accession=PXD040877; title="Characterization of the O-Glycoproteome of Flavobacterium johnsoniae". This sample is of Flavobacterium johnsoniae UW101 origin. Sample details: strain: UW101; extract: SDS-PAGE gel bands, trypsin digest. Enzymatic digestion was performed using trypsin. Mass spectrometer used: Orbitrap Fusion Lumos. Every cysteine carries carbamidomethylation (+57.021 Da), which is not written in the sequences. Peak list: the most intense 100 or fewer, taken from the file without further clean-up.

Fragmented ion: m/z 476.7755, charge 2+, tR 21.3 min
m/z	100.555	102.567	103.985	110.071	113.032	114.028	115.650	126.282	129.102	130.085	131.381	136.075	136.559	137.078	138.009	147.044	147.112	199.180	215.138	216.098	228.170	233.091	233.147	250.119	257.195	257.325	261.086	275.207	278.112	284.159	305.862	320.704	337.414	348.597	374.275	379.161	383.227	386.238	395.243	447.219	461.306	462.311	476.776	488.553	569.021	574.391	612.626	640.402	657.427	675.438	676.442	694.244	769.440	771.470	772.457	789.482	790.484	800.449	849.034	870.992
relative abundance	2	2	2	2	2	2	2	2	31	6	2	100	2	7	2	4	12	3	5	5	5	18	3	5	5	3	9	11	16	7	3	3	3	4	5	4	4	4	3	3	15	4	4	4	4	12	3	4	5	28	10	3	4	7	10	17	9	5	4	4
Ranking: {"YNTLSVKK": "99%"}
Chemical formula: C43H73N11O13; Calculated monoisotopic mass: 951.5389 Da; Explained intensity: 75%; Bonds covered: 7 of 7; Organism: Flavobacterium johnsoniae; Neutral mass: 951.536 Da; Residues whose order the peaks leave open: none
Annotation: 129.102 [y1-H2O], 130.085 [y1-NH3], 136.075 [Imm-Y], 137.078 [Imm-Y isotope], 147.112 [y1], 215.138 [TL internal], 216.098 [NT internal], 228.170 [VK internal], 250.119 [a2], 257.195 [y2-H2O], 261.086 [b2-NH3], 275.207 [y2], 278.112 [b2], 374.275 [y3], 379.161 [b3], 386.238 [y7-H2O^2], 395.243 [y7^2], 461.306 [y4], 462.311 [y4 isotope], 476.776 [parent^2], 574.391 [y5], 657.427 [y6-H2O], 675.438 [y6], 676.442 [y6 isotope], 771.470 [y7-H2O], 772.457 [y7-NH3], 789.482 [y7], 790.484 [y7 isotope]